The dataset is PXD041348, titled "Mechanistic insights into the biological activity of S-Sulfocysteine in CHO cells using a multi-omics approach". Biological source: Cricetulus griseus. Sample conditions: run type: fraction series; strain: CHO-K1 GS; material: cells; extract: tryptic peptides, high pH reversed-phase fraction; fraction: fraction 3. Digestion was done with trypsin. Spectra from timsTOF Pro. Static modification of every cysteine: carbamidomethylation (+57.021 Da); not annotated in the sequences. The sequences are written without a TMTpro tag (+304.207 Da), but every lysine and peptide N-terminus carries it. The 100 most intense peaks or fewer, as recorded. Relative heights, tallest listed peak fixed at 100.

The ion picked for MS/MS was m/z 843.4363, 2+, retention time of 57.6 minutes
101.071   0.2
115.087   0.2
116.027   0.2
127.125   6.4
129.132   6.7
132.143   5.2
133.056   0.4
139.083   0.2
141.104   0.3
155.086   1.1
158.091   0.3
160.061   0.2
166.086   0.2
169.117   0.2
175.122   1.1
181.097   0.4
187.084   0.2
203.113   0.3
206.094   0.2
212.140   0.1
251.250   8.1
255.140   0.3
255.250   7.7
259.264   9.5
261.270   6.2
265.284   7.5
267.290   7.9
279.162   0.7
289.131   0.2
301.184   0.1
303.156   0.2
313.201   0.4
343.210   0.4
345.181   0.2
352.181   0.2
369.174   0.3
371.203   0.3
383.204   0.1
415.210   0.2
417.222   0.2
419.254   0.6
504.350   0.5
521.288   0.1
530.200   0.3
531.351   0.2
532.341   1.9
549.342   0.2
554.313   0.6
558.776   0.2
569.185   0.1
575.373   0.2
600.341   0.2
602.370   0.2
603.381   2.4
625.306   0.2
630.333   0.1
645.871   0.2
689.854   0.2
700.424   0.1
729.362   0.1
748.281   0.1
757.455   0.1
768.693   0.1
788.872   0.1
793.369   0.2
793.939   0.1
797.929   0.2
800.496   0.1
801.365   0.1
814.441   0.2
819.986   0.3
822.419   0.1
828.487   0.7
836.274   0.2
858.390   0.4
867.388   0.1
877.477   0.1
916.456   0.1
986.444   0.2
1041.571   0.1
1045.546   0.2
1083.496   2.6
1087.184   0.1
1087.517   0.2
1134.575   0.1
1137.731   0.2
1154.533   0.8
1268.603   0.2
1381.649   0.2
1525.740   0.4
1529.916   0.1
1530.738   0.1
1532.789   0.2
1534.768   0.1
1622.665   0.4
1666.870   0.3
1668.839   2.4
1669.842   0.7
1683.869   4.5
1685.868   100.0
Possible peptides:
#1 NIAPGAGCSPGQPR: tentative
Neutral mass: 1684.858 Da
Assignments: 101.071 imm Q | 127.125 tag reporter | 129.132 tag reporter | 132.143 tag reporter | 158.091 y1-NH3 | 175.122 y1 | 383.204 y3-NH3 | 419.254 b1 | 504.350 a2 | 532.341 b2 | 554.313 y5 | 575.373 a3 | 603.381 b3 | 625.306 y13-H2O 2+ | 700.424 b4 | 757.455 b5 | 800.496 a6 | 801.365 y7 | 828.487 b6 | 858.390 y8 | 986.444 y10 | 1045.546 b8 | 1083.496 y11 | 1154.533 y12 | 1685.868 precursor